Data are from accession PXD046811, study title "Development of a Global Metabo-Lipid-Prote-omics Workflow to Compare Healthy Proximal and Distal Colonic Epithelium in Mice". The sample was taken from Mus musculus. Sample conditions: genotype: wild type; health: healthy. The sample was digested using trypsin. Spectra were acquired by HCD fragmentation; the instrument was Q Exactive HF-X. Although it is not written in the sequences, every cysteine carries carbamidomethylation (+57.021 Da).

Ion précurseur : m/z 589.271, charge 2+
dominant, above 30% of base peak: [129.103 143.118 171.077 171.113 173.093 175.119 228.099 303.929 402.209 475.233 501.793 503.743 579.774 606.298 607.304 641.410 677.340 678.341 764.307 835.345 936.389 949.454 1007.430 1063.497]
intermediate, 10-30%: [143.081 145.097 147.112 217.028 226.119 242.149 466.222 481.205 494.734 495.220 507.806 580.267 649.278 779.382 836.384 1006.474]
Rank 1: GIATADTDEER
Confidence in the match: 99%
Modified residues: none
Elemental formula: C46H76N14O22
Calculated mass: 1176.5259 Da
Share of listed intensity explained: 28%
Source protein: Caspase-12 (Casp12, O08736)
Position in protein: 313-323
Protein's organism: Mus musculus
Precursor neutral mass: 1176.527 Da
Marked peaks: 143.118 = a2 | 171.113 = b2 | 175.119 = y1 | 242.149 = b3 | 580.267 = p-H2O++ | 649.278 = y5 | 764.307 = y6 | 835.345 = y7 | 936.389 = y8 | 1007.430 = y9